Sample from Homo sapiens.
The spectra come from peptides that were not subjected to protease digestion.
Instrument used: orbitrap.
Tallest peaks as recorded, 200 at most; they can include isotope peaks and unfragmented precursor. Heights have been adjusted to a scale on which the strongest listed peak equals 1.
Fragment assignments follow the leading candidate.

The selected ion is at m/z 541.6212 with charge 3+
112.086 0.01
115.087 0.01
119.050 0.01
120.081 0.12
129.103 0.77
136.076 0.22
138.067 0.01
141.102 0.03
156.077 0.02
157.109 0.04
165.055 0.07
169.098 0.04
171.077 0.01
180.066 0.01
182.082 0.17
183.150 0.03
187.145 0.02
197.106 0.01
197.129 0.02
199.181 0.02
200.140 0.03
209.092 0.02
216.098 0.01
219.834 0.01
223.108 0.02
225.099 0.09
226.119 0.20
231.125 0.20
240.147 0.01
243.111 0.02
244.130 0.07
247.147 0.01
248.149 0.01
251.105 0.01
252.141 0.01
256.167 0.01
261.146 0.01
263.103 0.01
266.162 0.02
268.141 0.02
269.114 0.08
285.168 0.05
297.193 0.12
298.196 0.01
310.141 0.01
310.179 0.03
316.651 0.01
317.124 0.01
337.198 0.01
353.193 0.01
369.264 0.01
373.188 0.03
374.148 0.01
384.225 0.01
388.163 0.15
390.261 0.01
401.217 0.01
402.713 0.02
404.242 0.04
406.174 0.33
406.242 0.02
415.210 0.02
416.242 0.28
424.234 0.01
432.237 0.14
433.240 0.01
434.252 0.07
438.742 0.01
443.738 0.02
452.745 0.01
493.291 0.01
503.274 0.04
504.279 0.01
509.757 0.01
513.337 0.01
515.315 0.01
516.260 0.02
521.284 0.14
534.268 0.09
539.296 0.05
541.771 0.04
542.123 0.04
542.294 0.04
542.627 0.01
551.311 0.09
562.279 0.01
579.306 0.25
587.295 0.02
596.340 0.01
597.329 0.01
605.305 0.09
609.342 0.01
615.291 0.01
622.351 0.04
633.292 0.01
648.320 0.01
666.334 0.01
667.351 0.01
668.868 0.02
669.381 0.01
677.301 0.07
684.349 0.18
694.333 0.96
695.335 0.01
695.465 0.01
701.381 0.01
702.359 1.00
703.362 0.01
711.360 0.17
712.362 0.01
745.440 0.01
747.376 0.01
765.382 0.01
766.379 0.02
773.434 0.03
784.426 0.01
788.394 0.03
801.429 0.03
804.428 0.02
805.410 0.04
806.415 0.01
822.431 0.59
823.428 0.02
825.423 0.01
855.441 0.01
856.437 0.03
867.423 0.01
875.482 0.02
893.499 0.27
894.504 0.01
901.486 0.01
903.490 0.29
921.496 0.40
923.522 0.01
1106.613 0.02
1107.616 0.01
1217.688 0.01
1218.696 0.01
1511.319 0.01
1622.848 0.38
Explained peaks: 182.08 (y1); 269.11 (y2); 406.17 (y3); 534.27 (y4); 605.31 (y5); 702.36 (y6); 801.43 (y7); 401.22 (y7(2+)); 285.17 (b2); 432.24 (b3); 579.31 (b4); 694.33 (b5); 822.43 (b6); 921.50 (b7); 1217.69 (b10); 609.34 (b10(2+)); 251.11 (y2-H2O); 388.16 (y3-H2O); 516.26 (y4-H2O); 587.30 (y5-H2O); 684.35 (y6-H2O); 268.14 (b2-NH3); 415.21 (b3-NH3); 562.28 (b4-NH3); 677.30 (b5-NH3); 805.41 (b6-NH3); 402.71 (b6-H2O(2+)); 903.49 (b7-H2O); 668.87 (b11-H2O(2+)); 404.24 (a3); 551.31 (a4); 666.33 (a5); 893.50 (a7); 1622.85 (parent); 141.10 (internal-PA-CO); 169.10 (internal-PA); 197.13 (internal-VP); 200.14 (internal-AK); 225.10 (internal-HS); 244.13 (internal-DK); 263.10 (internal-FD); 266.16 (internal-KH); 297.19 (internal-PAK); 337.20 (internal-AKH); 353.19 (internal-KHS); 424.23 (internal-AKHS); 434.25 (internal-PAKH); 521.28 (internal-PAKHS); 112.09 (imm(R-NH3)); 120.08 (imm(F)); 136.08 (imm(Y)); 298.20 (internal-PAK iso1); 433.24 (b3 iso1); 695.34 (b5 iso1); 703.36 (y6 iso1); 806.42 (b6-NH3 iso1); 823.43 (b6 iso1); 894.50 (a7 iso1); 1218.70 (b10 iso1)
Plausible peptides: {"RQFFDKVPAKHSY": 0.99}
PTMs: none; Precursor mass error: +3.2 ppm; Intensity explained: 72%; Cleavages seen: 11 of 12; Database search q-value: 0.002; Protein match: GDNF family receptor alpha-1 (GFRA1, P56159); Residues: 197-209